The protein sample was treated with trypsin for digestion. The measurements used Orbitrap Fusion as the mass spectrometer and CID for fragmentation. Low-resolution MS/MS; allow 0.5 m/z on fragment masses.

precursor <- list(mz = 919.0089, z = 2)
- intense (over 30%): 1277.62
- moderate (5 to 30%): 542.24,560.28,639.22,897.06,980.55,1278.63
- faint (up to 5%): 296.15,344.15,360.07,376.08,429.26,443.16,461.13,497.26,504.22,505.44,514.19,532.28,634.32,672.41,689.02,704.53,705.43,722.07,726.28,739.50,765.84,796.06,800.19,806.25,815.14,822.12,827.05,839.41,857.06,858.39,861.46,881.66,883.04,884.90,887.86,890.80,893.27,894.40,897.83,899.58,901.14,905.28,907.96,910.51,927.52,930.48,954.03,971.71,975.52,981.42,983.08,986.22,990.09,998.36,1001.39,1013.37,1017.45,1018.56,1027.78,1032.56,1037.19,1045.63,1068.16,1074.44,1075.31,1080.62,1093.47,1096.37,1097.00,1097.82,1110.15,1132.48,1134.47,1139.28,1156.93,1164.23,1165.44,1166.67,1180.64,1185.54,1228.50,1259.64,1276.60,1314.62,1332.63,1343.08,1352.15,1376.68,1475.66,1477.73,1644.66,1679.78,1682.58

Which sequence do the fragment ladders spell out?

A precursor at m/z 919.0089 with charge 2+ means a neutral mass of 1836.003 Da.

The y ions, taken from the C-terminus, build up from water plus a proton (19.018):
y1 376.08: +357.06 = K(+229.16)
y3 634.32: +258.24 = possibly E + E
y4 705.43: +71.11 = A
y5 806.25: +100.82 = T
y6 893.27: +87.02 = S
y7 980.55: +87.28 = S
y8 1093.47: +112.92 = L/I
y10 1277.62: +184.15 = a gap, perhaps A + L/I, or P + S
y11 1376.68: +99.06 = V
y12 1477.73: +101.05 = T
From the last y ion to the intact peptide (MH+): 359.28 = residues not identified by this step

What the steps support is [359.28 Da]TV[184.15 Da]LSSTA[258.24 Da]K(+229.16); they leave the rest open. L stands for leucine or isoleucine, which have the same mass.

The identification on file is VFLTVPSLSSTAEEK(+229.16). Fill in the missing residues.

VFL accounts for the 359.28 gap (calc. 359.221).
PS accounts for the 184.15 gap (calc. 184.085).
EE accounts for the 258.24 gap (calc. 258.085).
The whole peptide comes to 1836.008 Da, against 1836.003 measured.

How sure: 99%
Peak assignments:
- y1, 376.08
- b4-18, 443.16
- a5, 532.28
- b5-18, 542.24
- b5, 560.28
- y3, 634.32
- y11(2+), 689.02
- y4, 705.43
- b7-18, 726.28
- y12(2+), 739.50
- y13(2+), 796.06
- y5, 806.25
- b8-18, 839.41
- y6, 893.27
- y6 M+1, 894.40
- y7, 980.55
- y7 M+1, 981.42
- b10-18, 1013.37
- y8, 1093.47
- y10-18, 1259.64
- y10, 1277.62
- y10 M+1, 1278.63
- y11, 1376.68
- y12, 1477.73